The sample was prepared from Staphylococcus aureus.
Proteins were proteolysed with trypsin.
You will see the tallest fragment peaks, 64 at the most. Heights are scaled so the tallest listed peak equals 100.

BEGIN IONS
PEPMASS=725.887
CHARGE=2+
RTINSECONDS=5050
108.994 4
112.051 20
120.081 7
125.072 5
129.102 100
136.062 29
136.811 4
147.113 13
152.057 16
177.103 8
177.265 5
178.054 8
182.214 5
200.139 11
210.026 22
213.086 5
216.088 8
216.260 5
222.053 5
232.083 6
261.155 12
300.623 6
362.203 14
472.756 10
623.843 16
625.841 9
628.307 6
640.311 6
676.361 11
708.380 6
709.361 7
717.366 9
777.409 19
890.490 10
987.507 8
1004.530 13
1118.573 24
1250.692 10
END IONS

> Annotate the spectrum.
120.081 -> Imm-F, 129.102 -> y1-H2O, 147.113 -> y1, 177.103 -> a2, 261.155 -> y2, 362.203 -> y3, 623.843 -> y11++, 676.361 -> y6, 717.366 -> parent-NH3++, 777.409 -> y7, 890.490 -> y8, 987.507 -> y9-NH3, 1004.530 -> y9, 1118.573 -> y10

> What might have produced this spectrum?
GFKNNLTSNLTNK (prob. 99%)

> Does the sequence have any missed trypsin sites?
Uncut after K3; total 1.

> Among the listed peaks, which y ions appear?
y1, y2, y3, y6, y7, y8, y9, y10 and y11.

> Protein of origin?
DUF697 domain-containing protein (TMSFP482_09680, A0A5S9C5Y4), residues 2 to 14 (not unique: other genes encoding it, 10).